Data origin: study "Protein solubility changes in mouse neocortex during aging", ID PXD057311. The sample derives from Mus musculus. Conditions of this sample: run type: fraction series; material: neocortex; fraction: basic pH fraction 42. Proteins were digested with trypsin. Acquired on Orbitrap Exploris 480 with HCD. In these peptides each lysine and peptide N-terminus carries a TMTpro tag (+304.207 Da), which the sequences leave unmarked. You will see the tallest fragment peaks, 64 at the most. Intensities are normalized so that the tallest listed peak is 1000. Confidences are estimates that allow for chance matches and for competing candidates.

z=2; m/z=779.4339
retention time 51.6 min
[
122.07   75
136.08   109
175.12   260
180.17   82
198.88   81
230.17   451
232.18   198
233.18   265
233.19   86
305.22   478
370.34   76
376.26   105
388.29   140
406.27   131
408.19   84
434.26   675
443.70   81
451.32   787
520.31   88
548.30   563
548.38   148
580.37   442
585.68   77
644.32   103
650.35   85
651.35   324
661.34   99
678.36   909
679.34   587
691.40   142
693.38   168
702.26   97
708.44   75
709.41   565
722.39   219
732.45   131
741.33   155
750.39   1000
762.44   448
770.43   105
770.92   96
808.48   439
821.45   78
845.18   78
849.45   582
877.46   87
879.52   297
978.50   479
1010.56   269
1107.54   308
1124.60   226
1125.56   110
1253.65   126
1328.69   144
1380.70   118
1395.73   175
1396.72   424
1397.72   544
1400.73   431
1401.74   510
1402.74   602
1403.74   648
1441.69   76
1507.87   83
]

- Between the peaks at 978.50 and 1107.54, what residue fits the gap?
  The interval measures 129.04 and matches glutamate (E), residue mass 129.04.

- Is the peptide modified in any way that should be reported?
  Modifications to report: none.

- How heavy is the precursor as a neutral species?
  1556.853 Da [(m/z − 1.00728) × 2].

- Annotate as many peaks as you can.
  y1 +K: 451.32
y2 +E: 580.37
y3 +E: 709.41
y4 +V: 808.48
y5 +A: 879.52
y6 +M: 1010.56
y7 +N: 1124.60
b1 +E: 434.26
b2 +N: 548.30
b3 +M: 679.34
b4 +A: 750.39
b5 +V: 849.45
b6 +E: 978.50
b7 +E: 1107.54
y3-H2O: 691.40
b3-H2O: 661.34
a1: 406.27
a2: 520.31
a3: 651.35
a4: 722.39
a5: 821.45
precursor-H2O^2: 770.43
precursor-NH3^2: 770.92
whole tag: 305.22

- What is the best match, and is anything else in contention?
  ENMAVEEK, confident, 99%

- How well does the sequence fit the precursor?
  The error is +10.7 ppm, given a calculated m/z of 779.4255.